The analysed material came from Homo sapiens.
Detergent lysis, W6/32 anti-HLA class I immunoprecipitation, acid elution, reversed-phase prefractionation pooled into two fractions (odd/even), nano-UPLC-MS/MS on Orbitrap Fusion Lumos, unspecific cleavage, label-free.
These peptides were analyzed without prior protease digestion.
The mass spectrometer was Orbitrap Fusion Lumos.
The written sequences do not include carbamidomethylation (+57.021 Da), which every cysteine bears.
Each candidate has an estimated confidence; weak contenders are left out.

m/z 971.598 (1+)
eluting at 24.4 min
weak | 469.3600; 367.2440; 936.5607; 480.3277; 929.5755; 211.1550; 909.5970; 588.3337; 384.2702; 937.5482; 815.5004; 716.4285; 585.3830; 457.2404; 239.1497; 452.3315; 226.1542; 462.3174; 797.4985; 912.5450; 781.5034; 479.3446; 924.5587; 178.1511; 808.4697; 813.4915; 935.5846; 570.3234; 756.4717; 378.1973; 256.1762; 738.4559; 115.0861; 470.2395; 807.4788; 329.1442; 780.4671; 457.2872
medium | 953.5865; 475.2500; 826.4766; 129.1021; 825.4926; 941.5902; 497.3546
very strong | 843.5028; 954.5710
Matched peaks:
- 129.1021: y1-H2O
- 256.1762: b2
- 329.1442: int. PSGS
- 378.1973: y4
- 384.2702: b3
- 457.2404: y5-H2O
- 469.3600: a4
- 475.2500: y5
- 479.3446: b4-H2O
- 480.3277: b4-NH3
- 497.3546: b4
- 570.3234: y6-H2O
- 588.3337: y6
- 716.4285: y7
- 738.4559: b7
- 797.4985: a8
- 807.4788: b8-H2O
- 808.4697: b8-NH3
- 815.5004: y8
- 825.4926: b8
- 953.5865: precursor-H2O
- 954.5710: precursor-NH3
Proposed sequence: RVKLPSGSK
Confidence in the match: 0.99
Modifications: none; Formula: C42H78N14O12; Calculated mass: 970.5924 Da; Bond coverage: 7 of 8; Protein: Large ribosomal subunit protein uL2 (RPL8, P62917); Position in protein: 147-155; Protein's organism: Homo sapiens; Neutral mass: 970.591 Da; Order not shown by the fragments: S6-G7